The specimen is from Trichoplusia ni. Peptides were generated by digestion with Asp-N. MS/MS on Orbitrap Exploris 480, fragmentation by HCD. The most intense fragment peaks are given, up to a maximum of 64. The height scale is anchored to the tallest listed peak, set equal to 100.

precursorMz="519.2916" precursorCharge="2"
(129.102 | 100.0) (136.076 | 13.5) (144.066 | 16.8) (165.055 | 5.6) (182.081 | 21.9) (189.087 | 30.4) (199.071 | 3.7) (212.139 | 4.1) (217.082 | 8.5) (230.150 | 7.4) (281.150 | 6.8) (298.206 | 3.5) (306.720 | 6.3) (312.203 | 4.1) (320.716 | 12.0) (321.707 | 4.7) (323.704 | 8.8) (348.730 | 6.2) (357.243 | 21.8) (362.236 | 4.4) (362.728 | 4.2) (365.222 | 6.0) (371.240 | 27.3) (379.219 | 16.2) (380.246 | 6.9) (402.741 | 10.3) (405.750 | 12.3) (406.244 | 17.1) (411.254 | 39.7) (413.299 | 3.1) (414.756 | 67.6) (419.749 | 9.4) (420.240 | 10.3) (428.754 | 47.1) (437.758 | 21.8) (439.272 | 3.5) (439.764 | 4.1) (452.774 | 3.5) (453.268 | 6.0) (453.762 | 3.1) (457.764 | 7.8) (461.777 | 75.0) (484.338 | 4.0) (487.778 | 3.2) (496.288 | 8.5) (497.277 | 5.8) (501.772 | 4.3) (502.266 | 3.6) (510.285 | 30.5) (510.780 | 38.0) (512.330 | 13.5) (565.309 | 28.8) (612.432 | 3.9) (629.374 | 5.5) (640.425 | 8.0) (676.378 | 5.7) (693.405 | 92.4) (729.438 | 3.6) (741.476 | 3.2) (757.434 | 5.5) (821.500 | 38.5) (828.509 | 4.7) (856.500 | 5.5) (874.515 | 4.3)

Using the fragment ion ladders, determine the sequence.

The precursor at m/z 519.2916 with charge 2+ has a neutral mass of 1036.569 Da.

Reading the y ions from the C-terminus, with water plus a proton (19.018) as the start:
y1 182.081: +163.063 = Y
y2 281.150: +99.069 = V
y4 565.309: +284.159 = maybe Q + R; order not shown
y5 693.405: +128.096 = K
y6 821.500: +128.095 = K
Mass difference, last y ion to MH+: 216.08 = maybe D + T, or E + S; order not shown

From the N-terminus, the b series, with one proton (1.007) as its origin:
b2 217.082: +216.075 = maybe D + T, or E + S; order not shown
b? 629.374: +412.292 = an unassigned stretch
b? 757.434: +128.060 = Q
b? 856.500: +99.066 = V
The last b ion falls 163.07 short of MH+ minus water, which corresponds to Y

From b 629.374, y 565.309 and the neutral mass: 156.10 = R

What the steps support is <216.075>KKRQVY; they leave the rest open.

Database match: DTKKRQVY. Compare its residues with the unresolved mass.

216.075 Da is DT, whose residues add up to 216.075.
Total: 1036.567 Da calculated, 1036.569 Da from the precursor.

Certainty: 99%
Peak assignments: 136.076 = imm(Y) | 182.081 = y1 | 189.087 = a2 | 199.071 = b2-H2O | 212.139 = int TK-H2O | 217.082 = b2 | 230.150 = int TK | 281.150 = y2 | 379.219 = b6++ | 402.741 = y6-NH3++ | 411.254 = y6++ | 413.299 = int KKR | 419.749 = b7-H2O++ | 420.240 = b7-NH3++ | 428.754 = b7++ | 452.774 = y7-H2O++ | 453.268 = y7-NH3++ | 461.777 = y7++ | 510.285 = prec-H2O++ | 510.780 = prec-NH3++ | 512.330 = int KRQV | 565.309 = y4 | 629.374 = b5 | 676.378 = y5-NH3 | 693.405 = y5 | 729.438 = a6 | 757.434 = b6 | 821.500 = y6 | 828.509 = a7 | 856.500 = b7